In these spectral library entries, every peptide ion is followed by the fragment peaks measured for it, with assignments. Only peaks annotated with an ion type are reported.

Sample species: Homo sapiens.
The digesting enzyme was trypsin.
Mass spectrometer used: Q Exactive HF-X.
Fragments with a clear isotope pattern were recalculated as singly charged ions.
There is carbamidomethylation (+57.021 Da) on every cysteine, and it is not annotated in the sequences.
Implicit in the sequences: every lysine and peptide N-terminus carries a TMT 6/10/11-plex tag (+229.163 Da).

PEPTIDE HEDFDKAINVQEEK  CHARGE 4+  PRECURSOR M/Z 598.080
110.071	92	H immonium
120.081	52	F immonium
230.170	95	intact tag
376.276	49	y1
505.318	31	y2
611.299	34	b3
634.361	39	y3
762.421	13	y4
873.394	25	b5
1230.652	100	b6
1273.695	16	a7
1301.689	98	b7
1414.775	17	b8
1528.817	58	b9
Reliability: secure

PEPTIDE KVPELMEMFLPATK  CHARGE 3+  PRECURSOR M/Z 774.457
104.053	8	M immonium
120.081	19	F immonium
230.170	44	intact tag
376.276	18	y1
477.323	16	y2
548.360	9	y3
587.427	7	b1
645.413	65	y4
686.496	12	b2
912.592	23	b4
1025.675	22	b5
1156.716	25	b6
1257.765	18	a7
1285.759	100	b7
1416.800	46	b8
Reliability: secure

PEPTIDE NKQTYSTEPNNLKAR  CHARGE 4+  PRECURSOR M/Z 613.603
175.119	6	y1
230.170	14	intact tag
673.477	2	a2
701.471	2	b2
801.535	2	a3
829.532	4	b3
902.584	2	a4
930.577	4	b4
1024.613	2	y7-NH3
1041.637	25	y7
1065.647	3	a5
1093.641	4	b5
1162.664	63	b6-H2O
1180.674	5	b6
1253.725	2	y9-H2O
1263.713	3	b7-H2O
1271.730	2	y9
1281.722	4	b7
1358.762	4	y10
1382.771	4	a8
1392.752	3	b8-H2O
1410.764	13	b8
1521.825	3	y11
1621.864	3	b10
2451.400	100	precursor
Reliability: secure

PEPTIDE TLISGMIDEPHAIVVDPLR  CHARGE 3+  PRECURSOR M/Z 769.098
104.053	8	M immonium
110.071	18	H immonium
175.119	29	y1
207.124	13	internal PH-CO
230.170	28	intact tag
235.119	21	internal PH
288.203	34	y2
331.218	8	b1
368.229	9	y3-NH3
385.256	100	y3
444.302	13	b2
557.386	15	b3
644.418	7	b4
698.419	7	y6
701.440	24	b5
811.503	18	y7
832.479	29	b6
882.540	23	y8
945.565	9	b7
1019.599	15	y9
1060.591	26	b8
1116.653	9	y10
1189.633	25	b9
1395.750	7	a11
1423.745	23	b11
1494.785	11	b12
Reliability: secure